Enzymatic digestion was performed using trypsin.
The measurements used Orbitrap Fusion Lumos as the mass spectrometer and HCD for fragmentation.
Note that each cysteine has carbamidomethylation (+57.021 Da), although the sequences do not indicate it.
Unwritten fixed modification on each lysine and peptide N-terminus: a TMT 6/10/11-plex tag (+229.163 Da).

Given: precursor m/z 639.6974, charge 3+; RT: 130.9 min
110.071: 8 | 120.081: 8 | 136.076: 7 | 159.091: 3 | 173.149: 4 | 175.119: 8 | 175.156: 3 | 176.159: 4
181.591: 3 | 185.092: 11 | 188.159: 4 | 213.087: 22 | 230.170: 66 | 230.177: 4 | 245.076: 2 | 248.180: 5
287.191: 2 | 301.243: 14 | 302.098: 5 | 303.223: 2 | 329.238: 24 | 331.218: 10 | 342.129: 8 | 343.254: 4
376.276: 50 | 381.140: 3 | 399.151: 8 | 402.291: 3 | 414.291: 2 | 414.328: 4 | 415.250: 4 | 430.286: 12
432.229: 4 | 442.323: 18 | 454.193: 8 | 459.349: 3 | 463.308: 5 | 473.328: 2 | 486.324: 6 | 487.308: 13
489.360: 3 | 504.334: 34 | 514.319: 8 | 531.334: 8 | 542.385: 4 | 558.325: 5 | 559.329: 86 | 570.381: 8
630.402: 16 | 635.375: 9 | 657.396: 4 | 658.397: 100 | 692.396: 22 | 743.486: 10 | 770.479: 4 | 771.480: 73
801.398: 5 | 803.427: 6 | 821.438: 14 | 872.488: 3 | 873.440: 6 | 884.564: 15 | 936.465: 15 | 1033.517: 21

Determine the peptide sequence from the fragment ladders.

The neutral mass is 1916.070 Da for the 3+ precursor at m/z 639.6974.

y ions in order from the C-terminus, measured from water plus a proton (19.018):
y1 376.276: +357.258 = K(+229.16)
y2 504.334: +128.058 = Q
y3 635.375: +131.041 = M
y4 692.396: +57.021 = G
y5 821.438: +129.042 = E
y6 936.465: +115.027 = D
y7 1033.517: +97.052 = P
Taking the last y ion from MH+ leaves 883.56 = an open gap

Reading from the N-terminal end, the b series starts at a proton (1.007):
b1 331.218: +330.211 = T with the terminal +229.16
b2 430.286: +99.068 = V
b3 559.329: +129.043 = E
b4 658.397: +99.068 = V
b5 771.480: +113.083 = L/I
b6 884.564: +113.084 = L/I

The matched peptide is TVEVLLPDEGMQK, calculated mass 1916.069 Da. These steps cannot tell L from I.

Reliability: secure
Fragment matches: [(376.276, "y1"), (504.334, "y2"), (635.375, "y3"), (692.396, "y4"), (821.438, "y5"), (936.465, "y6"), (1033.517, "y7"), (331.218, "b1"), (430.286, "b2"), (559.329, "b3"), (658.397, "b4"), (771.480, "b5"), (884.564, "b6"), (486.324, "y2-H2O"), (487.308, "y2-NH3"), (803.427, "y5-H2O"), (303.223, "a1"), (402.291, "a2"), (531.334, "a3"), (630.402, "a4"), (743.486, "a5"), (185.092, "internal PD-CO"), (213.087, "internal PD"), (245.076, "internal DE"), (302.098, "internal DEG"), (342.129, "internal PDE"), (399.151, "internal PDEG"), (230.170, "cleaved tag")]